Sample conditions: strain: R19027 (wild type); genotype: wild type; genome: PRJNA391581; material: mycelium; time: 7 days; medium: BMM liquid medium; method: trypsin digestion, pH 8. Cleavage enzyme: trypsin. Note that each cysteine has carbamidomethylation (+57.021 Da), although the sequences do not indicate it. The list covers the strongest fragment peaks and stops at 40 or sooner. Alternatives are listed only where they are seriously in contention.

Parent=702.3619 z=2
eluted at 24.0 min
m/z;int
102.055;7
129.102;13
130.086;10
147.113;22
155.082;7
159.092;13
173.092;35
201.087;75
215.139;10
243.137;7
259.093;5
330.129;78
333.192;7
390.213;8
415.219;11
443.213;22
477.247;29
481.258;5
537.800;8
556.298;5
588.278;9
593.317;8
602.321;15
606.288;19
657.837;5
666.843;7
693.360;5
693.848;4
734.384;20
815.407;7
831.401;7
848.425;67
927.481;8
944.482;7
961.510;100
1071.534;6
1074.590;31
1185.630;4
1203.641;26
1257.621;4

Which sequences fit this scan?
AEEILNKESGWK, probability 99%

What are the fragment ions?
y1 at 147.113, y2 at 333.192, y3 at 390.213, y4 at 477.247, y5 at 606.288, y6 at 734.384, y7 at 848.425, y8 at 961.510, y8²⁺ at 481.258, y9 at 1074.590, y9²⁺ at 537.800, y10 at 1203.641, y10²⁺ at 602.321, y11²⁺ at 666.843, b2 at 201.087, b3 at 330.129, b4 at 443.213, b5 at 556.298, b8 at 927.481, b10 at 1071.534, b11 at 1257.621, y1-H2O at 129.102, y1-NH3 at 130.086, y5-H2O at 588.278, y7-NH3 at 831.401, y8-NH3 at 944.482, y10-H2O at 1185.630, y10-H2O²⁺ at 593.317, y11-H2O²⁺ at 657.837, a2 at 173.092, a4 at 415.219, precursor-H2O²⁺ at 693.360, precursor-NH3²⁺ at 693.848, internal-EE at 259.093, imm E at 102.055, imm W at 159.092

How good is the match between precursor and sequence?
theoretical_mz=702.3619; error=0.0 ppm.

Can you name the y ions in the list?
y1, y2, y3, y4, y5, y6, y7, y8, y9, y10 and y11.

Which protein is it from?
Probable acetate kinase (SMACR_04303, A0A8S8ZY34), residues 304 to 315.

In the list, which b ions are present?
b2, b3, b4, b5, b8, b10 and b11.